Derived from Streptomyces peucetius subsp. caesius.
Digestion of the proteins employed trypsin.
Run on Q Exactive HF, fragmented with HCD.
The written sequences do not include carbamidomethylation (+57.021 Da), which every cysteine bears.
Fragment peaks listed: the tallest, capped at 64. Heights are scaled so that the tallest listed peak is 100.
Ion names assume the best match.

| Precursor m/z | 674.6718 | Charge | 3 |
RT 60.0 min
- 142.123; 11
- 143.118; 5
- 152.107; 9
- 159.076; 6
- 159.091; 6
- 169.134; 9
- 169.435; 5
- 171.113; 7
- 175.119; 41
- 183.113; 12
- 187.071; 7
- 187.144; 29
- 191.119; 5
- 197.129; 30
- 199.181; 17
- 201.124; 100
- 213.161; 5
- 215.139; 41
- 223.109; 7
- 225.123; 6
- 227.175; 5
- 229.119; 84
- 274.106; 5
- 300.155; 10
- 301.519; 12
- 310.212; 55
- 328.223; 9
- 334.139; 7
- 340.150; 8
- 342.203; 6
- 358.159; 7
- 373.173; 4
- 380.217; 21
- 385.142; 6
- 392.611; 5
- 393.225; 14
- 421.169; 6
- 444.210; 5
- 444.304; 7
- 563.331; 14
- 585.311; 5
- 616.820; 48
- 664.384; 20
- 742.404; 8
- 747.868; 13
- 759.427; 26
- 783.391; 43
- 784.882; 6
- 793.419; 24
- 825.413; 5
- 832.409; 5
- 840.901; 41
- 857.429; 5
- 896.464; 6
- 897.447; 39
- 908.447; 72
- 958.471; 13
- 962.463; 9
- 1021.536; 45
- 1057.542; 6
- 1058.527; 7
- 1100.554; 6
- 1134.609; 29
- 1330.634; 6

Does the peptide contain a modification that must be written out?
No, none.

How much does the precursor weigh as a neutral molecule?
2020.994 Da, the result of (m/z minus 1.00728) times 3.

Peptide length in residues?
Number of residues: 17.

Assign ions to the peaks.
175.119 = y1; 444.304 = y3; 759.427 = y5; 380.217 = y5^2; 616.820 = y10^2; 747.868 = y12^2; 783.391 = y13^2; 840.901 = y14^2; 897.447 = y15^2; 229.119 = b2; 342.203 = b3; 742.404 = y5-NH3; 857.429 = y6-NH3; 958.471 = y7-NH3; 1057.542 = y8-NH3; 1330.634 = y11-NH3; 201.124 = a2; 143.118 = int AV-CO; 159.076 = int SA; 171.113 = int AV; 187.071 = int DA; 274.106 = int DSA; 300.155 = int LDA; 334.139 = int DAF; 340.150 = int ELD-H2O; 358.159 = int ELD; 373.173 = int DSAV; 421.169 = int AFDS; 585.311 = int WELR; 159.091 = W immonium

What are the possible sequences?
VELDAFDSAVTDWELRR (confident, 99%)
Probably co-isolated: LTLLDETGIAFR (2+, m/z 674.88): 215.139 = b2; 328.223 = b3; 393.225 = y3; 563.331 = y5; 793.419 = y7; 908.447 = y8; 1021.536 = y9; 1134.609 = y10